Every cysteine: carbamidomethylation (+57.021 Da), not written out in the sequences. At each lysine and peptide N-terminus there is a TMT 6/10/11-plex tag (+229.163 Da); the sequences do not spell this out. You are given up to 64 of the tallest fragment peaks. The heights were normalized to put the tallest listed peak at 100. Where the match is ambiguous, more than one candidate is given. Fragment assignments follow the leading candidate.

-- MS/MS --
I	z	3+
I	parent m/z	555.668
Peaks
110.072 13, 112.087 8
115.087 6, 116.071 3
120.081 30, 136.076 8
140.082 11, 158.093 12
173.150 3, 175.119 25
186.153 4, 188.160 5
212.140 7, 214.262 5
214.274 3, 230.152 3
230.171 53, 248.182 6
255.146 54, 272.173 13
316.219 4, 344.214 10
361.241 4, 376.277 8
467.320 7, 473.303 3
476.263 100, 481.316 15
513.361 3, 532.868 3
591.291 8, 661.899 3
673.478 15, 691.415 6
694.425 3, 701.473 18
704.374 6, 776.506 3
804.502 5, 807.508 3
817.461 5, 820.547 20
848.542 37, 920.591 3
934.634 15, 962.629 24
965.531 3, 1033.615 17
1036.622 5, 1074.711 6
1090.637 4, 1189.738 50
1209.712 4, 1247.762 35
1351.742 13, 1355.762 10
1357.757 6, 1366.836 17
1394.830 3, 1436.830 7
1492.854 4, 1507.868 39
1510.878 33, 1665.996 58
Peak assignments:
y1: 175.12
y2: 272.17
y4: 476.26
y5: 591.29
y6: 704.37
y7: 817.46
b1: 344.21
b2: 701.47
b3: 848.54
b4^2+: 481.32
b5: 1074.71
b6: 1189.74
y1-NH3: 158.09
y2-NH3: 255.15
a1: 316.22
a2: 673.48
a3: 820.55
immonium R-NH3: 112.09
immonium F: 120.08
tag ion: 230.17
Suggested sequence: NKFLIDGFPR, firm
Monoisotopic mass: 1663.9816 Da; Explained intensity: 53%; Cleavages seen: 8 of 9; Organism: Homo sapiens; Observed mass: 1663.982 Da

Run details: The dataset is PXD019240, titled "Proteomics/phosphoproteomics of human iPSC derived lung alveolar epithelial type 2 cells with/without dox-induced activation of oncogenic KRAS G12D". Taxon: Homo sapiens. The sample: strain: iPSC line with NKX2-1 GFP and SFTPC tdTomato reporters; material: iPSC-derived alveolar epithelial type 2 cells; genotype: doxycycline-inducible KRAS G12D in AAVS1; extract: whole proteome; tmt mix: doxycycline vs vehicle. Digestion: trypsin. Measured on Q Exactive HF-X. Fragment peaks have been charge-reduced to 1+ wherever their charge could be determined.